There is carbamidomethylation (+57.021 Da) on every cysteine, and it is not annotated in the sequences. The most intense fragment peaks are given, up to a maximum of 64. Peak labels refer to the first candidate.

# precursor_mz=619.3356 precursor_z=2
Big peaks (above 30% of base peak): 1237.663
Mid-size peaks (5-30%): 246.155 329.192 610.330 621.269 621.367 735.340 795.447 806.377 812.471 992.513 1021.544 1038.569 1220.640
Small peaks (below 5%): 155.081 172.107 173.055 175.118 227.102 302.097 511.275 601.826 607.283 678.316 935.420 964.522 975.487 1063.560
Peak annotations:
175.118  y1
246.155  y2
812.471  y7
1038.569  y9
992.513  b9
1063.560  b10
795.447  y7-NH3
1021.544  y9-NH3
511.275  y9-NH3^2
975.487  b9-NH3
172.107  a2
964.522  a9
610.330  precursor-H2O^2
1237.663  precursor
Best match: QAPEPLRAEAR
Confidence in the match: 0.90
Modified residues: none; Molecular formula: C52H88N18O17; Share of listed intensity explained: 67%; Backbone bonds with an ion: 4 of 10; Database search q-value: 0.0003; Protein: Nestin (NES, P48681); Protein positions: 423-433; Protein's organism: Homo sapiens; Stretches of unproven order: Q1-A2, P3-E4, P5-E9

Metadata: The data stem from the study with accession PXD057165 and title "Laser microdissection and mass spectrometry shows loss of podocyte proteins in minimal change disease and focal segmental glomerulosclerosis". Organism of origin: Homo sapiens. The protein sample was treated with trypsin for digestion. Spectra were acquired on Q Exactive.